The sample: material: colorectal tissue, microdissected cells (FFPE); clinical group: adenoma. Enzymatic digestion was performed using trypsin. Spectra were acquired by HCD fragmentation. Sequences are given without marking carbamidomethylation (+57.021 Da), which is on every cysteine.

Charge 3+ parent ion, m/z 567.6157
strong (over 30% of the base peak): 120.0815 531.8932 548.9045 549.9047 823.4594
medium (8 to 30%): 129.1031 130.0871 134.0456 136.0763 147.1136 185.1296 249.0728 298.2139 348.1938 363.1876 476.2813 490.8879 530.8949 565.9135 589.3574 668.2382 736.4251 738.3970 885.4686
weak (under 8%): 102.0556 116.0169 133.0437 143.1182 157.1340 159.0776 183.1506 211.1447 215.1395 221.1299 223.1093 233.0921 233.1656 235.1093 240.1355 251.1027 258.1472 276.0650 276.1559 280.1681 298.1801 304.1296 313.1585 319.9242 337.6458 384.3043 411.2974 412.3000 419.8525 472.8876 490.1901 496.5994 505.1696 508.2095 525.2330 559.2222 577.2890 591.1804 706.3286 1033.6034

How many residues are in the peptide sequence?
Residues: 15.

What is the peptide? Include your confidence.
YSAADCPLSFLISEK, very high

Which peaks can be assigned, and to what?
y7+ at 823.4594, imm F at 120.0815, imm Y at 136.0763, y3+ at 363.1876, y1+ at 147.1136, b6+ at 668.2382, y5+ at 589.3574, y6+ at 736.4251, y1-H2O+ at 129.1031, y1-NH3+ at 130.0871, internal-LSF at 348.1938, b2+ at 251.1027, y2+ at 276.1559, y2-H2O+ at 258.1472, b5-H2O+ at 490.1901, a2+ at 223.1093, imm C(cam) at 133.0437, y9+ at 1033.6034, imm E at 102.0556, b5+ at 508.2095, b3-H2O+ at 304.1296, b2-H2O+ at 233.0921

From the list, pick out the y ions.
y1, y2, y3, y5, y6, y7 and y9.

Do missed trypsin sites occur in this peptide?
Count: 0.